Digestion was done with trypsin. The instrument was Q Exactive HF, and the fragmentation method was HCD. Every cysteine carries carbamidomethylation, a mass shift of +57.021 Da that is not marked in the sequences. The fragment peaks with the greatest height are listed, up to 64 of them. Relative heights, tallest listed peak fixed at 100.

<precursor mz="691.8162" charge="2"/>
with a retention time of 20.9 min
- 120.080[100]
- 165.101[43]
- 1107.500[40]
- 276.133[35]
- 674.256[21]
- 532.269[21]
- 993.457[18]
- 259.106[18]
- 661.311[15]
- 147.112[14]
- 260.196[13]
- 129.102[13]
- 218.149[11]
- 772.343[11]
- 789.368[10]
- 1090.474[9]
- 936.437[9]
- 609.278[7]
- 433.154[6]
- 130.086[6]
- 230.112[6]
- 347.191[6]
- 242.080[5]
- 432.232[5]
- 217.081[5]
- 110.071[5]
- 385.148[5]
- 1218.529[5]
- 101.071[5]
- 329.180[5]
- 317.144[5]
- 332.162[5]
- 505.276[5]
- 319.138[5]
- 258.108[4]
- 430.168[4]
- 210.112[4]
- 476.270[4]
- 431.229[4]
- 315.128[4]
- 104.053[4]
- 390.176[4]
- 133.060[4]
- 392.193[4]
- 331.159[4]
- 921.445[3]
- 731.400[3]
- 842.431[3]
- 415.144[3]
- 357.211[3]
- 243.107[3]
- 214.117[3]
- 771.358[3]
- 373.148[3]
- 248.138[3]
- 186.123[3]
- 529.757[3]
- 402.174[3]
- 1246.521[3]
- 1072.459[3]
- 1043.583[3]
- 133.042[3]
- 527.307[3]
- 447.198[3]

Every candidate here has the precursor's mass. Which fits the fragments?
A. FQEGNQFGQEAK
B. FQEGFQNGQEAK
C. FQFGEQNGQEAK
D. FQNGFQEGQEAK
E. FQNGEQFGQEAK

D, which is FQNGFQEGQEAK. In terms of matched b and y ions, the counts are 7 for A, 8 for B, 7 for C, 13 for D and 10 for E.

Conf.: 0.99
Peak identities:
Imm-F 120.080
y10 1107.500
b2 276.133
y5 532.269
y9 993.457
b2-NH3 259.106
y6 661.311
y1 147.112
y1-H2O 129.102
y2 218.149
y7-NH3 772.343
y7 789.368
y10-NH3 1090.474
y8 936.437
y11-H2O^2 609.278
y1-NH3 130.086
internal QE-CO 230.112
y3 347.191
Imm-Q 101.071
y3-H2O 329.180
internal NGF 319.138
internal QE 258.108
b4-NH3 430.168
internal QEG 315.128
b3 390.176
y6^2 331.159
internal QN 243.107
y7-H2O 771.358
b3-NH3 373.148
a2 248.138
b4 447.198